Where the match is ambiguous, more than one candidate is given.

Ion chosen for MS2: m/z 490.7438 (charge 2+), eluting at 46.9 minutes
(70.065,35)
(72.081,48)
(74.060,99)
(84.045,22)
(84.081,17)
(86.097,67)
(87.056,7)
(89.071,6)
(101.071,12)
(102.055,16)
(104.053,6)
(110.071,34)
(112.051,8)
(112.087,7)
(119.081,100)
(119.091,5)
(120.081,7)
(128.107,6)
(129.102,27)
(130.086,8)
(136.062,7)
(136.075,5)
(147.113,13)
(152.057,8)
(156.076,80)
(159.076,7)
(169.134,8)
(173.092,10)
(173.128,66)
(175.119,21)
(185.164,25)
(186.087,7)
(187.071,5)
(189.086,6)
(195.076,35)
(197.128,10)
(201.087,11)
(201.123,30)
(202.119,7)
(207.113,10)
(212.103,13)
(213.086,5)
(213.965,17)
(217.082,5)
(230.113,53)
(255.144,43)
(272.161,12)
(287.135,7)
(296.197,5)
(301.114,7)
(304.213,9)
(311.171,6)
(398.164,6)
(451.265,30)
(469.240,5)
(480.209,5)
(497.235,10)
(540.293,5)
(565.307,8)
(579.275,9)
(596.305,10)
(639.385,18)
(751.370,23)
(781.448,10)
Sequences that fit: {"TQGENPVVH": "99%"}
Formula: C41H65N13O15
Monoisotopic mass: 979.4723 Da
Explained intensity: 49%
Cleavages seen: 6 of 8
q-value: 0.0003
Source protein: Myelin basic protein (MBP, A0A5F4WE24)
Protein positions: 240-248
Residues whose order the peaks leave open: T1-Q2, P6-V7
Explained peaks:
- a1, 74.060
- y1, 156.076
- b2, 230.113
- imm V, 72.081
- y2, 255.144
- imm P, 70.065
- imm H, 110.071
- y4, 451.265
- y7, 751.370
- imm E-H2O, 84.045
- imm E, 102.055
- b2-H2O, 212.103
- imm Q, 101.071
- internal-PV, 197.128
- internal-PV-CO, 169.134
- y5, 565.307
- b3, 287.135
- internal-QG, 186.087
- internal-GEN, 301.114
- internal-GE-CO, 159.076
- imm N, 87.056
- a2, 202.119
- b4-H2O, 398.164
- internal-NPV, 311.171
- internal-PVV, 296.197
- b2-NH3, 213.086
- internal-GE, 187.071

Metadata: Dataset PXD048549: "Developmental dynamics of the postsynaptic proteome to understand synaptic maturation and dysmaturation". Species listed for the study: Callithrix jacchus and Mus musculus. The study tracks how the protein composition of the postsynaptic density changes during brain development in mice (2 to 12 weeks) and common marmosets (0 to 24 months) using label-free proteomics of purified postsynaptic density fractions. This dataset holds a single marmoset brain run, so it supports no within-dataset comparison. Sample details: health: normal; time: adult; extract: postsynaptic density fraction. enzyme=trypsin. Fragmentation by HCD; spectra measured on Q Exactive HF-X.